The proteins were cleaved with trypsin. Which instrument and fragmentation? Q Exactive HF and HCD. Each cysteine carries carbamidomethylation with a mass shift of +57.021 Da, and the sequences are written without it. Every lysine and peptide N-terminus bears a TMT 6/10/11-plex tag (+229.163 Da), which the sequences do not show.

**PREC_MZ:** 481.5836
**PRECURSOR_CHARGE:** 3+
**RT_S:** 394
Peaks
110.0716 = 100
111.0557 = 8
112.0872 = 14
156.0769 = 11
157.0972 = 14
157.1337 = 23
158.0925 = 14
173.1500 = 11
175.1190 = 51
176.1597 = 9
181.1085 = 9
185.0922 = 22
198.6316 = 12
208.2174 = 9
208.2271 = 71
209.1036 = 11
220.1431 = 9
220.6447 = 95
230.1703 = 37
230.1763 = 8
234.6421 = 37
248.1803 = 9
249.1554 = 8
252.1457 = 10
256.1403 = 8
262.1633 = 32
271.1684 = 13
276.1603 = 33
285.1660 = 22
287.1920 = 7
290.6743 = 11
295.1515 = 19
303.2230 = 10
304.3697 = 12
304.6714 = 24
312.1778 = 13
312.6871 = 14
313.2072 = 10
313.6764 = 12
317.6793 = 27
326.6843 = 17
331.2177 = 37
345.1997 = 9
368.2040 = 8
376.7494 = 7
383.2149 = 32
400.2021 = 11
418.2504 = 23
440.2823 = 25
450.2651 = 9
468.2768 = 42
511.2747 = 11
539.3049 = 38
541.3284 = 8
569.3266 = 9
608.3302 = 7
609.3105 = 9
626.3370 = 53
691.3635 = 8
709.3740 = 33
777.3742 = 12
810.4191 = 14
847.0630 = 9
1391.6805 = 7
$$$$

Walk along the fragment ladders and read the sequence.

Precursor m/z = 481.5836, charge = 3+, neutral mass = 1441.729 Da.

The y-ion series, read from the C-terminus, with a start of 19.018 (water plus a proton):
y1 175.1190: +156.1012 = R
y2 312.1778: +137.0588 = H
y3 383.2149: +71.0371 = A
y 539.3049: +156.0900 = a gap (could be R, or G + V, in either order)
y 626.3370: +87.0321 = S
Step from the final y ion to the whole peptide (MH+): 816.40 = a stretch of undetermined residues

Reading the b ions from the N-terminus, with a proton (1.007) as the start:
b1 331.2177: +330.2104 = T with the terminal +229.16
b2 468.2768: +137.0591 = H
b3 569.3266: +101.0498 = T

Joining the ladders at b 569.3266 and y 626.3370: 248.08 = a gap (could be M(+15.99) + T, in either order)

The steps fix THT(248.08 Da)S(156.0900 Da)AHR, where a mass stands for residues that they leave open.

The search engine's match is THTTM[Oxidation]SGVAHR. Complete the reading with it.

The gap of 248.08 is TM[Oxidation], calculated 248.083.
The gap of 156.0900 is GV, calculated 156.090.
Whole peptide: calculated 1441.730 Da, measured 1441.729.

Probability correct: 99%
Explained peaks: 110.0716 -> immonium H; 112.0872 -> immonium R-NH3; 157.0972 -> int(GV); 158.0925 -> y1-NH3; 175.1190 -> y1; 181.1085 -> int(AH-CO); 209.1036 -> int(AH); 230.1703 -> whole tag; 234.6421 -> b2²⁺; 276.1603 -> b3-H2O²⁺; 285.1660 -> b3²⁺; 295.1515 -> y2-NH3; 303.2230 -> a1; 312.1778 -> y2; 326.6843 -> b4-H2O²⁺; 331.2177 -> b1; 383.2149 -> y3; 400.2021 -> b5-H2O²⁺; 440.2823 -> a2; 450.2651 -> b2-H2O; 468.2768 -> b2; 539.3049 -> y5; 541.3284 -> a3; 569.3266 -> b3; 608.3302 -> y6-H2O; 609.3105 -> y6-NH3; 626.3370 -> y6; 709.3740 -> y7-CH4SO; 810.4191 -> y8-CH4SO